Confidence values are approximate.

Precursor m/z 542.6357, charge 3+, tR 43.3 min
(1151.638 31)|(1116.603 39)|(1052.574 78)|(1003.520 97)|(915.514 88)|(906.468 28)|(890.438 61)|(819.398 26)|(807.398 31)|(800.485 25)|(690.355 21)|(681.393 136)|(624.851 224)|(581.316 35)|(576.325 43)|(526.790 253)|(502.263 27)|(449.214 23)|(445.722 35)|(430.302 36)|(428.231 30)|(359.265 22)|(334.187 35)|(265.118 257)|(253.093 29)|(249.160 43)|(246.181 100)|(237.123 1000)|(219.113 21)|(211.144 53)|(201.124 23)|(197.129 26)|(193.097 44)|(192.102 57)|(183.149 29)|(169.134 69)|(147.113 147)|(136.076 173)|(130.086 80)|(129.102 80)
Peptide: TYLPVHDQLEALVK (prob. 99%)
Calculated mass: 1624.8825 Da
Protein's organism: Myxococcus xanthus
Order taken from the database: T1-Y2, Q8-E10
Peak annotations: y(1)-18 at 129.102 | y(1)-17 at 130.086 | Y immonium at 136.076 | y(1) at 147.113 | int PV-28 at 169.134 | int LP-28 at 183.149 | int PV at 197.129 | int LP at 211.144 | a(2) at 237.123 | y(2) at 246.181 | int HD at 253.093 | b(2) at 265.118 | int PVH at 334.187 | y(3) at 359.265 | y(4) at 430.302 | int PVHD at 449.214 | y(9)^2 at 526.790 | y(10)^2 at 576.325 | y(11)^2 at 624.851 | y(12)^2 at 681.393 | int PVHDQL at 690.355 | y(7) at 800.485 | y(8) at 915.514 | y(9) at 1052.574 | y(10) at 1151.638

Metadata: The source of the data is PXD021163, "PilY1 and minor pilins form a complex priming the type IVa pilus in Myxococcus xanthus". Material from Myxococcus xanthus DK 1622 was analysed. Sample details: strain: DK1622 derivative. Digestion: trypsin. Data were collected on Q Exactive.